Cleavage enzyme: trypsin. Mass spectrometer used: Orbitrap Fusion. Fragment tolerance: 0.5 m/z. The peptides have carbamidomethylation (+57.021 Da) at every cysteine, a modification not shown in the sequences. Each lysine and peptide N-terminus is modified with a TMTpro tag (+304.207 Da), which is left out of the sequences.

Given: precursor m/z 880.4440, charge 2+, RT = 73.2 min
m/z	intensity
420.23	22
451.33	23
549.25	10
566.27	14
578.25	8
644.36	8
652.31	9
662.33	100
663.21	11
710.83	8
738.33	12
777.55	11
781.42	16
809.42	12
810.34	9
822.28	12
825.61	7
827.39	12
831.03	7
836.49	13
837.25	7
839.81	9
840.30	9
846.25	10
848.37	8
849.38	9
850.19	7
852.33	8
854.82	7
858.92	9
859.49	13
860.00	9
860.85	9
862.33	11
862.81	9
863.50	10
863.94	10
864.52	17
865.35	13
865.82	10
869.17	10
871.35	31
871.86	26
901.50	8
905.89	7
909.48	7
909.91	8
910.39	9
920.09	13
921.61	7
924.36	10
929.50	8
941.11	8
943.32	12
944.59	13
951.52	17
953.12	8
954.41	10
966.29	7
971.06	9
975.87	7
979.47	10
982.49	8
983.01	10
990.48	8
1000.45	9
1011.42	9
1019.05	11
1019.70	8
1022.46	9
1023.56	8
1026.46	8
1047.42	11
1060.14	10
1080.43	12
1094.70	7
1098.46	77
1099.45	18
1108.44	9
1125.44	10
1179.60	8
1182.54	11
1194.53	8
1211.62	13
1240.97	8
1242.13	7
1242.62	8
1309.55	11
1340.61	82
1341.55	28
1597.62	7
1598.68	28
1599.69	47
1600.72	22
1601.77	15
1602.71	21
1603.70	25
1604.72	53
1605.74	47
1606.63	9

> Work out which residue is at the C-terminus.
R, that is, arginine.

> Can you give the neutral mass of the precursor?
Neutral mass = 2 × (m/z − 1.00728) = 1758.873 Da.

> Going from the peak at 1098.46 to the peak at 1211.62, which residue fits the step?
The interval measures 113.16 and matches leucine or isoleucine (L/I), residue mass 113.08.

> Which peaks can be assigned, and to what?
mz,ion
549.25,y5
662.33,y6
924.36,y8
1011.42,y9
1125.44,y10
1182.54,y11
1340.61,y13
420.23,b1
578.25,b3
836.49,b6
1098.46,b8
1211.62,b9
644.36,y6-H2O
966.29,b7-NH3
1080.43,b8-H2O
1194.53,b9-NH3
871.35,precursor-H2O(2+)
663.21,y6 M+1
1099.45,b8 M+1
1341.55,y13 M+1

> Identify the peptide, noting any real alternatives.
DGTGNSFDLSSLSR, firm

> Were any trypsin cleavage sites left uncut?
Missed sites: 0.

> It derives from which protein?
Cation-independent mannose-6-phosphate receptor (IGF2R, F6RDI1), residues 1373 to 1386 (shared; other genes: 1).